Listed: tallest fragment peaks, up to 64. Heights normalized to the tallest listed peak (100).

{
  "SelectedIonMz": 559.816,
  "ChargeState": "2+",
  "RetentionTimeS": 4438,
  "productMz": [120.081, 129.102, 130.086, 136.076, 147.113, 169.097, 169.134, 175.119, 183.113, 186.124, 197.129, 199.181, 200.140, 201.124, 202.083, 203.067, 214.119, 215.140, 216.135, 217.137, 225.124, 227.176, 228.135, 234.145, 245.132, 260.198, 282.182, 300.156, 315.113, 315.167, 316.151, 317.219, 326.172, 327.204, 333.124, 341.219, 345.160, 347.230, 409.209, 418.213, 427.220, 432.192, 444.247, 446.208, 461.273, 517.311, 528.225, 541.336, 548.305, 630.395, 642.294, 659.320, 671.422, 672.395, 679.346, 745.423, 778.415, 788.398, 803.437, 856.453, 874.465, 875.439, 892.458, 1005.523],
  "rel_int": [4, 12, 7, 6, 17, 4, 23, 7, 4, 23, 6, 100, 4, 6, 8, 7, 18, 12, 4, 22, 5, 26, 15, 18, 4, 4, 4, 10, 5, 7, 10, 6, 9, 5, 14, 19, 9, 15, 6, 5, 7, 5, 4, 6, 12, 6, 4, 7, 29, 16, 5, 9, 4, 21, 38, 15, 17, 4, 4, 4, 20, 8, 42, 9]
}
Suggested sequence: IINVMSNLSK
Estimated probability: 0.50
Alternative assignments: LINVMSNLSK - 0.50
Leucine and isoleucine cannot be told apart here.
Observed mass: 1117.617 Da
Peak assignments (first sequence): 129.102 = y1-18, 130.086 = y1-17, 147.113 = y1, 183.113 = int. LS-18, 186.124 = int. NV-28, 199.181 = a2, 200.140 = int. IN-28, 201.124 = int. LS, 202.083 = int. SN, 214.119 = int. NV, 216.135 = y2-18, 227.176 = b2, 228.135 = int. IN, 234.145 = y2, 315.113 = int. MSN-18, 315.167 = int. SNL, 327.204 = int. INV, 333.124 = int. MSN, 341.219 = b3, 345.160 = int. NVM, 347.230 = y3, 432.192 = int. NVMS, 444.247 = y4-17, 446.208 = int. MSNL, 461.273 = y4, 548.305 = y5, 679.346 = y6, 778.415 = y7, 875.439 = y8-17, 892.458 = y8

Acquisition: The sample was prepared from Fusobacterium nucleatum subsp. nucleatum ATCC 23726. The protease used was trypsin. Fragmentation by HCD; spectra measured on Orbitrap Fusion.